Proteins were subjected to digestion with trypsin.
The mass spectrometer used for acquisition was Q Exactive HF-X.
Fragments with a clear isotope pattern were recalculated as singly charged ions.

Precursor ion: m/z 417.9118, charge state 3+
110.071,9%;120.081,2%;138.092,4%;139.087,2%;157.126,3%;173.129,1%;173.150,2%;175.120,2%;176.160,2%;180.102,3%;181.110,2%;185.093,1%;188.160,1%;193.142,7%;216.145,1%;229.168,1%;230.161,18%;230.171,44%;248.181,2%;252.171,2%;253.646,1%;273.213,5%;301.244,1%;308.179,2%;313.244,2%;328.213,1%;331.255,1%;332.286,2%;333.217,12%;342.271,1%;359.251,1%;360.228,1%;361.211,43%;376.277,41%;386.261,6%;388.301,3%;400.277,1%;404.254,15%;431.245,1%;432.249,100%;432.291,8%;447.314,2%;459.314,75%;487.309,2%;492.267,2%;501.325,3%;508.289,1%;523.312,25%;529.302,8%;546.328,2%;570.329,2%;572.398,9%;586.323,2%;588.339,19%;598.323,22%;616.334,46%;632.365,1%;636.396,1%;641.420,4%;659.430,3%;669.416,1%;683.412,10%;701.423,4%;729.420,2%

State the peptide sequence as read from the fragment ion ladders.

The precursor at m/z 417.9118, charge 3+, has a neutral mass of 1250.714 Da.

In the y series, reading runs from the C-terminus and begins at water plus a proton (19.018):
y1 376.277: +357.259 = K(+229.16)
y2 523.312: +147.035 = M(+15.99)
y3 636.396: +113.084 = L/I
The last y ion falls 615.32 short of MH+, which corresponds to residues left unassigned

Take a proton (1.007) as the start and read the b series from the N-terminus:
b1 361.211: +360.204 = M with the terminal +229.16
b2 432.249: +71.038 = A
b3 529.302: +97.053 = P
b4 616.334: +87.032 = S
b5 729.420: +113.086 = L/I
Going from the last b ion to the whole peptide (MH+ minus water): 504.29 = possibly K(+229.16) + M(+15.99)

Record: peptide [TMT6plex]-MAPSIM[Oxidation]K[TMT6plex], matched; mass 1250.713 Da, calculated. The mass differences alone cannot distinguish L from I.

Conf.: 0.99
Peak assignments: 185.093 int. PS | 230.171 cleaved tag | 253.646 y2-NH3^2+ | 333.217 a1 | 359.251 y1-NH3 | 361.211 b1 | 376.277 y1 | 404.254 a2 | 432.249 b2 | 459.314 y2-CH4SO | 523.312 y2 | 529.302 b3 | 572.398 y3-CH4SO | 588.339 a4 | 598.323 b4-H2O | 616.334 b4 | 636.396 y3 | 659.430 y4-CH4SO | 701.423 a5 | 729.420 b5